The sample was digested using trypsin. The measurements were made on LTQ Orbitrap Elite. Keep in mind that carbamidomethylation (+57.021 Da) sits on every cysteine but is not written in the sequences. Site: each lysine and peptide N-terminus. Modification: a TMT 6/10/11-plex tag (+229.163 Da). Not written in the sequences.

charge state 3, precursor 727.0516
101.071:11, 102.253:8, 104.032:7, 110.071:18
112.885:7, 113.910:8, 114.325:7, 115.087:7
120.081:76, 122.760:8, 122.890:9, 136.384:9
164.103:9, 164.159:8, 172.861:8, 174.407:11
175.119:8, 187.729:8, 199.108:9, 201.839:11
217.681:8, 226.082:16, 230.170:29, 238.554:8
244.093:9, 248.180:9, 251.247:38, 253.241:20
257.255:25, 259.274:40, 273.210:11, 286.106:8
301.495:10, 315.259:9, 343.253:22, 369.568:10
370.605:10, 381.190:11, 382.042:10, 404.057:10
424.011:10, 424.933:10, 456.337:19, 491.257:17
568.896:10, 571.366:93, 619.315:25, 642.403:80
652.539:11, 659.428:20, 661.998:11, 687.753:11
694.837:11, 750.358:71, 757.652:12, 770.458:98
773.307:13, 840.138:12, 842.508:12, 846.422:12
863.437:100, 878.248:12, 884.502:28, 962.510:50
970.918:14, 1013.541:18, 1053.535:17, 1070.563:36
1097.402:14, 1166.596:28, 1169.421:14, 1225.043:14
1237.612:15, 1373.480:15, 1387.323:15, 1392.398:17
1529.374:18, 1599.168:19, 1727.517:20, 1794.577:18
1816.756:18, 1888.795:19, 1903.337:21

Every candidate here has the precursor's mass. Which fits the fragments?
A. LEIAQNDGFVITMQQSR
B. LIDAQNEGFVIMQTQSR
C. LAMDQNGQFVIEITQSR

B, sequence LIDAQNEGFVIMQTQSR. b and y ions with a match: 8 for A, 15 for B and 3 for C.

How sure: confident, 99%
Peak labels:
| m/z | ion |
|---|---|
| 175.119 | y1 |
| 491.257 | y4 |
| 619.315 | y5 |
| 750.358 | y6 |
| 863.437 | y7 |
| 962.510 | y8 |
| 1166.596 | y10 |
| 343.253 | b1 |
| 456.337 | b2 |
| 571.366 | b3 |
| 642.403 | b4 |
| 770.458 | b5 |
| 884.502 | b6 |
| 1013.541 | b7 |
| 1070.563 | b8 |
| 1053.535 | b8-NH3 |
| 315.259 | a1 |
| 226.082 | int NE-H2O |
| 244.093 | int NE |
| 101.071 | immonium Q |
| 120.081 | immonium F |
| 230.170 | tag ion |